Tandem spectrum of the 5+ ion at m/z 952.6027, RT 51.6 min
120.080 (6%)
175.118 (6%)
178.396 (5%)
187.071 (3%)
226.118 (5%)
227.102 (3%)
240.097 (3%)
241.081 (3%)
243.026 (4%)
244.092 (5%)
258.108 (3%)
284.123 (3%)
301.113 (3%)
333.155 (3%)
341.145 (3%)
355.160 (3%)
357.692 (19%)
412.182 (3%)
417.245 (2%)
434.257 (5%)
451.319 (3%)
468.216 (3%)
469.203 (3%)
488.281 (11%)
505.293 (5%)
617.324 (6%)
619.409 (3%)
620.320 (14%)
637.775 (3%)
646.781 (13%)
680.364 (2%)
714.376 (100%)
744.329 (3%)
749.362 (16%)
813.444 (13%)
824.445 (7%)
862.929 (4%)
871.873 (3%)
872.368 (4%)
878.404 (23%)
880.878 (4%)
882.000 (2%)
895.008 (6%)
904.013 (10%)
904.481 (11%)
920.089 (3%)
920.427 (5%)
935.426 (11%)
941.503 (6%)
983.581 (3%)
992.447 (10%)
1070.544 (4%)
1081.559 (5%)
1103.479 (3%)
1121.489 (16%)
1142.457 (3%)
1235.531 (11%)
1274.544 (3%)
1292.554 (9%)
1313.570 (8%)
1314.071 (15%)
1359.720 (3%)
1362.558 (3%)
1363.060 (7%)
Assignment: (tmtpro)-EADEEGGENGPADQGFQPQEEEEREDS(ph)DTEEQVPEALER (confidence 70%); else (tmtpro)-EADEEGGENGPADQGFQPQEEEEREDSDT(ph)EEQVPEALER (confidence 30%)
Protein match: Midasin (MDN1, Q9NU22)
Residues: 4989-5027
Taxon: Homo sapiens
Precursor neutral mass: 4757.977 Da
Marked peaks (best match):
- 120.08: F immonium
- 175.12: y1
- 187.07: AD internal
- 226.12: QP internal
- 227.10: PE internal
- 240.10: QE-H2O internal
- 244.09: EN internal
- 258.11: QE internal
- 284.12: PAD internal
- 301.11: GEN internal
- 333.16: QGF internal
- 341.15: GPAD internal
- 355.16: PQE internal
- 357.69: y6++
- 412.18: PADQ internal
- 417.25: y3
- 434.26: b1
- 469.20: PADQG internal
- 488.28: y4
- 505.29: b2
- 617.32: y5
- 620.32: b3
- 714.38: y6
- 749.36: b4
- 813.44: y7
- 878.40: b5
- 935.43: b6
- 941.50: y8
- 992.45: b7
- 1070.54: y9
- 1103.48: b8-H2O
- 1121.49: b8
- 1235.53: b9
- 1274.54: b10-H2O
- 1292.55: b10
- 1313.57: y22-H3PO4++
- 1314.07: y22-H3PO4++ isotope
- 1362.56: y22++
- 1363.06: y22++ isotope

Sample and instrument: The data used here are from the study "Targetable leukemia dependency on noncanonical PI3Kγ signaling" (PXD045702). Material from Homo sapiens was analysed. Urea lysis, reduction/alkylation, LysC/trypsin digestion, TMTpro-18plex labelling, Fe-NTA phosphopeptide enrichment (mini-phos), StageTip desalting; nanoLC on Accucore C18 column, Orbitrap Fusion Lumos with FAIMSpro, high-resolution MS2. Recorded for this sample: extract: phosphopeptide enrichment (Fe-NTA). The digesting enzyme was trypsin. The peptide ions were fragmented by HCD; the mass spectrometer was Orbitrap Fusion Lumos.